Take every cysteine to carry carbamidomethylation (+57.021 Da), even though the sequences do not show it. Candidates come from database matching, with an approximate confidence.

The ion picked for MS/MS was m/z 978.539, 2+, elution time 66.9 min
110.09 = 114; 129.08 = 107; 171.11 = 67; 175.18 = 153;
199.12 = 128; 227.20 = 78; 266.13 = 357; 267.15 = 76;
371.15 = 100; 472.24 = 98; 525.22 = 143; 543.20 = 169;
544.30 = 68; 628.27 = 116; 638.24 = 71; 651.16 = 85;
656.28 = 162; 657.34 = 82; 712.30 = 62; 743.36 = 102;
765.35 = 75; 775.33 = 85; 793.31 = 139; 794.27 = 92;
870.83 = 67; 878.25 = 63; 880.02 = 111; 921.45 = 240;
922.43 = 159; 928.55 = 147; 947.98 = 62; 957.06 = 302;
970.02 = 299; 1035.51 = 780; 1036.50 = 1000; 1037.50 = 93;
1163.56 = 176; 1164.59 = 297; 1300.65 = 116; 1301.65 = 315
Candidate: TPTGDAIHKPLIFTFAAR
Conf.: strong
Chemical formula: C91H142N24O24
Theoretical neutral mass: 1955.0629 Da
Intensity explained: 50%
From protein: Putative tail sheath protein (SPN3US_0256, G5DEZ9)
Residues: 28-45
Protein's organism: Salmonella phage
Observed mass: 1955.063 Da
Order taken from the database: T1-P2, T3-D5, P10-I12, F13-A17
Matched peaks: 1035.51 (y9); 921.45 (b9); 1163.56 (y10); 543.20 (b6); 656.28 (b7); 922.43 (b9 M+1); 175.18 (y1); 525.22 (b6-H2O); 793.31 (b8); 199.12 (b2); 628.27 (a7); 1300.65 (y11); 110.09 (H immonium); 743.36 (y13^2); 472.24 (b5); 794.27 (b8 M+1); 775.33 (b8-H2O); 651.16 (y11^2); 657.34 (b7 M+1); 765.35 (a8); 638.24 (b7-H2O); 544.30 (b6 M+1); 171.11 (a2); 712.30 (y6)

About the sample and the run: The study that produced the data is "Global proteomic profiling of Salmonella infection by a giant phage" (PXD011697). Species: Salmonella phage SPN3US. Experimental condition: material: cells; medium: M9CA medium with glucose. Peptides were generated by digestion with trypsin. The instrument in this experiment was Orbitrap Fusion Lumos. Fragment masses are of low resolution, good to about 0.5 m/z.